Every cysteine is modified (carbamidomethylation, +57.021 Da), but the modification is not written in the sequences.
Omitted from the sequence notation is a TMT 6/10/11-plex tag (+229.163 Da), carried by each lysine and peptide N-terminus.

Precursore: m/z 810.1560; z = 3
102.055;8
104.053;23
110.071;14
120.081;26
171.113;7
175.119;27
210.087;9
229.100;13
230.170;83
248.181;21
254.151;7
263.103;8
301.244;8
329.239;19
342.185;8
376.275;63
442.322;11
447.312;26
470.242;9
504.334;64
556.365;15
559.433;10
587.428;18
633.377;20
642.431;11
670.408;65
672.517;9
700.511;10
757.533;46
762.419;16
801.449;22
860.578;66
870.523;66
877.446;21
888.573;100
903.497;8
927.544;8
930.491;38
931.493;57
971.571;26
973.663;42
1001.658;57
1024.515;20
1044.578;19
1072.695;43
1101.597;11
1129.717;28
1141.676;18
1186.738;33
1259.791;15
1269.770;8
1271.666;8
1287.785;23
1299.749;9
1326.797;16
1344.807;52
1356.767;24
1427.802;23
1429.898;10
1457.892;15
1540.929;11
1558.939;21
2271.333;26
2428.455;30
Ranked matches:
- KLGMIAGGTGITPMLQLIR - 0.99
Mods: only the fixed ones
Theoretical neutral mass: 2427.4475 Da
Precursor error: -0.6 ppm
Bond coverage: 14 of 18
Precursor neutral mass: 2427.446 Da
Assigned peaks:
104.05 → M immonium
171.11 → internal LG
175.12 → y1
229.10 → internal PM
230.17 → tag ion
342.19 → internal PML
470.24 → internal PMLQ
559.43 → a1
587.43 → b1
642.43 → y5
672.52 → a2
700.51 → b2
757.53 → b3
860.58 → a4
870.52 → y7
888.57 → b4
971.57 → y8
973.66 → a5
1001.66 → b5
1072.70 → b6
1129.72 → b7
1141.68 → y10
1186.74 → b8
1259.79 → a9
1269.77 → b9-H2O
1287.79 → b9
1299.75 → y12
1326.80 → b10-H2O
1344.81 → b10
1356.77 → y13
1427.80 → y14
1429.90 → a11
1457.89 → b11
1540.93 → b12-H2O
1558.94 → b12
2428.46 → p

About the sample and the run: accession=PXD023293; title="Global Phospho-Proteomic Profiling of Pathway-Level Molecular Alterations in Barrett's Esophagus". Organism(s): Homo sapiens. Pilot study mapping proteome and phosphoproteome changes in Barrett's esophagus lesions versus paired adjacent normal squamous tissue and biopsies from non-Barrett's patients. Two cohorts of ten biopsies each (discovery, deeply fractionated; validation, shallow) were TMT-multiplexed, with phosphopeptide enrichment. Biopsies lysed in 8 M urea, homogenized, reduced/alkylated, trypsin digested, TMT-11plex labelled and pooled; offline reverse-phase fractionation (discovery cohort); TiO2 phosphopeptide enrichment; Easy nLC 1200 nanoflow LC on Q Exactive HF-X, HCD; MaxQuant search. Experimental condition: material: esophageal biopsy; multiplexed: Barrett's esophagus, paired adjacent normal and non-Barrett's control biopsies. Enzyme: trypsin. Mass spectrometer: Q Exactive HF-X. The software merged each recognised isotope cluster into one peak at charge 1.